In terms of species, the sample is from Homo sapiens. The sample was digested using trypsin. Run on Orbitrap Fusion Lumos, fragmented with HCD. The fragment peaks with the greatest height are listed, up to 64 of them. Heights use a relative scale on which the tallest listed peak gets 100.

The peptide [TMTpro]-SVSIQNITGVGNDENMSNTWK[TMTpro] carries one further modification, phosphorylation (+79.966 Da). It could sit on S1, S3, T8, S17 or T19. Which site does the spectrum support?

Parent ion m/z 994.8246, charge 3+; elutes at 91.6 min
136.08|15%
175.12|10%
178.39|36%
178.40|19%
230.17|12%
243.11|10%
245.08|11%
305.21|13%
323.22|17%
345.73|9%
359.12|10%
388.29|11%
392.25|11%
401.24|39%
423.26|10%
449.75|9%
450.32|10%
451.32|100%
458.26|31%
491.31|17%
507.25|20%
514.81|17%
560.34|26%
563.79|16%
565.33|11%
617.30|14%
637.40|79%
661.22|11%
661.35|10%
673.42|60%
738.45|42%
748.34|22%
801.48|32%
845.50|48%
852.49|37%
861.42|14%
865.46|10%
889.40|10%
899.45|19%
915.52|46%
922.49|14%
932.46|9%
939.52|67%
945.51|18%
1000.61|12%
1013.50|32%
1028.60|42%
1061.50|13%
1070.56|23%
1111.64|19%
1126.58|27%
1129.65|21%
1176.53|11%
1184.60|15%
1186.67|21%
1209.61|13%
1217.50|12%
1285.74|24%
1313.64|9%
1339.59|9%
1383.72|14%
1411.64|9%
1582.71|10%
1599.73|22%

S3 fits b1 at 392.25 and b2 at 491.31; the alternative, S1, fails to. Evidence: b5 at 899.45, b6 at 1013.50 and b7 at 1126.58. Fits S3. Does not fit T8. Evidence: y5 at 939.52, b6 at 1013.50 and b7 at 1126.58. Fits S3. Does not fit S17. The location is S3: [TMTpro]-SVS[Phospho]IQNITGVGNDENMSNTWK[TMTpro].

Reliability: firm
Peak assignments: 243.11 -> internal QN | 245.08 -> internal DE | 305.21 -> intact tag | 359.12 -> internal NDE | 392.25 -> b1 | 451.32 -> y1 | 491.31 -> b2 | 560.34 -> b3-H3PO4 | 637.40 -> y2 | 673.42 -> b4-H3PO4 | 738.45 -> y3 | 801.48 -> b5-H3PO4 | 852.49 -> y4 | 899.45 -> b5 | 915.52 -> b6-H3PO4 | 922.49 -> y5-NH3 | 939.52 -> y5 | 1013.50 -> b6 | 1028.60 -> b7-H3PO4 | 1070.56 -> y6 | 1126.58 -> b7 | 1129.65 -> b8-H3PO4 | 1184.60 -> y7 | 1186.67 -> b9-H3PO4 | 1209.61 -> b8-H2O | 1285.74 -> b10-H3PO4 | 1313.64 -> y8 | 1383.72 -> b10 | 1411.64 -> y9-NH3 | 1582.71 -> y11-NH3 | 1599.73 -> y11